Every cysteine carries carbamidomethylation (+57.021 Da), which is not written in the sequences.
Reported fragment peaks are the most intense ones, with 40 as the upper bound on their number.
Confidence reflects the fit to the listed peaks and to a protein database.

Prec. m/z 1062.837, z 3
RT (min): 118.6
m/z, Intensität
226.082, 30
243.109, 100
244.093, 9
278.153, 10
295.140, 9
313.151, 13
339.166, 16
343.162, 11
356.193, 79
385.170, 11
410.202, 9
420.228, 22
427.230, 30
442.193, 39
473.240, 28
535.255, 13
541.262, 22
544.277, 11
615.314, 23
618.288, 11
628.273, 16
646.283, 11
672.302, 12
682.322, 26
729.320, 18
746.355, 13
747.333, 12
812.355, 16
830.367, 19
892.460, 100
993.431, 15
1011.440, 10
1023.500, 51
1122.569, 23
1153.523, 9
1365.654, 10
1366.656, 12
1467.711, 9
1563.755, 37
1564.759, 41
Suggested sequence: NQLAPGTEGGFTTYWPTNEVMPIFDAAMK
How sure: 90%
PTMs: none; Theoretical neutral mass: 3185.4838 Da; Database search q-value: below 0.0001; Protein match: Aconitate hydratase A (acnA, P63433); Neutral mass: 3185.489 Da
Peak labels:
226.082  b2-NH3
243.109  b2
244.093  internal NE
278.153  y2
295.140  internal PTN-H2O
313.151  internal PTN
339.166  b3-NH3
343.162  internal NEV
356.193  b3
385.170  internal PGTE
410.202  b4-NH3
420.228  y4
427.230  b4
442.193  internal PTNE
473.240  internal PIFD
535.255  y5
541.262  internal PTNEV
544.277  internal PIFDA
615.314  internal PIFDAA
672.302  internal PTNEVM
682.322  y6
892.460  y8
1023.500  y9
1122.569  y10
1365.654  y12
1366.656  y12 M+1
1563.755  y14
1564.759  y14 M+1

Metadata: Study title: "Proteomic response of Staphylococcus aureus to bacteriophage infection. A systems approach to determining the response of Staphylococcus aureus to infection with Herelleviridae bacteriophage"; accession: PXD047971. Material from Staphylococcus aureus was analysed. Protein cleavage by trypsin. The experiment used Q Exactive HF as its mass spectrometer.